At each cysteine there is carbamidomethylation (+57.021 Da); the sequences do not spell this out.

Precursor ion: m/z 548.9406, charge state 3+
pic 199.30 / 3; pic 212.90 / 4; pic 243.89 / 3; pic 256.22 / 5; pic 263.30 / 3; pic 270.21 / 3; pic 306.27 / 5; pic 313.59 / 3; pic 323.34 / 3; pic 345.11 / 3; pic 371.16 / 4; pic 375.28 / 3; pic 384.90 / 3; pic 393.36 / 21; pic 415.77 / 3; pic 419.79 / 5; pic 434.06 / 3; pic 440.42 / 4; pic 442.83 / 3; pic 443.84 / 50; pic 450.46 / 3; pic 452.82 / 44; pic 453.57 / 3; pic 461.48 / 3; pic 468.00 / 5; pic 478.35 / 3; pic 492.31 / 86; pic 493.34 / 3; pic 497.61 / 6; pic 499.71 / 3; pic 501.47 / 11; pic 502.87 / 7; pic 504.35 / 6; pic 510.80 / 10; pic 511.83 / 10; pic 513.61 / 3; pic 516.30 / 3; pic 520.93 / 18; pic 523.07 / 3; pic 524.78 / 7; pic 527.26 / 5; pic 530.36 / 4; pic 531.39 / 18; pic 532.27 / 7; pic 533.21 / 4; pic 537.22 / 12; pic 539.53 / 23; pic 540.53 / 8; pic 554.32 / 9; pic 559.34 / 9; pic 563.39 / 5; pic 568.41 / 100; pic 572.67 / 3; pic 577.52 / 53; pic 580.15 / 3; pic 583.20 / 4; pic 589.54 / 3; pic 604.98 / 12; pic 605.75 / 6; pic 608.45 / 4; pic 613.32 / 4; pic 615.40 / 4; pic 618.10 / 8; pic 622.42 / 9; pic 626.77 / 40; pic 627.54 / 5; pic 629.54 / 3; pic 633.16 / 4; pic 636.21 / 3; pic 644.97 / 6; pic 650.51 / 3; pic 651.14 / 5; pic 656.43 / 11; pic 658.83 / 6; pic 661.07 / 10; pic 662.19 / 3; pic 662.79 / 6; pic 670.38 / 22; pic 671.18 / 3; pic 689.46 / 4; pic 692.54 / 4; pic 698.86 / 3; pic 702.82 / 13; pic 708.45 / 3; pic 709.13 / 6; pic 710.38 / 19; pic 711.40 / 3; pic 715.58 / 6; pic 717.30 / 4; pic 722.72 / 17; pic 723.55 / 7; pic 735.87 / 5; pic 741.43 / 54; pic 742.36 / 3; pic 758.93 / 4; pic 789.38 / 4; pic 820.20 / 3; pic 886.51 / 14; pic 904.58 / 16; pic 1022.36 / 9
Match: RGEPVSDPDSIVSMR
Probability correct: 0.99
Next best: none
Molecular formula: C67H113N21O25S
Calculated mass: 1643.7937 Da
Share of listed intensity explained: 57%
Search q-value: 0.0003
Measured neutral mass: 1643.800 Da
Fragment assignments: 306.27 (y2), 393.36 (y3), 492.31 (y4), 692.54 (y6), 904.58 (y8), 452.82 (y8(2+)), 440.42 (b4), 539.53 (b5), 741.43 (b7), 520.93 (b10(2+)), 577.52 (b11(2+)), 626.77 (b12(2+)), 670.38 (b13(2+)), 886.51 (y8-H2O), 443.84 (y8-H2O(2+)), 501.47 (y9-H2O(2+)), 568.41 (b11-H2O(2+)), 493.34 (y4 isotope), 540.53 (b5 isotope), 742.36 (b7 isotope)

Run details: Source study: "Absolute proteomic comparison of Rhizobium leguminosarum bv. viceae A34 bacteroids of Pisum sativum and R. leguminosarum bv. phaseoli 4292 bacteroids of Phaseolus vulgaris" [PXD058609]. Sample details: material: root nodule bacteroids. Cleavage enzyme: trypsin. Run on LTQ Orbitrap, fragmented with CID. Fragment tolerance: 0.5 m/z.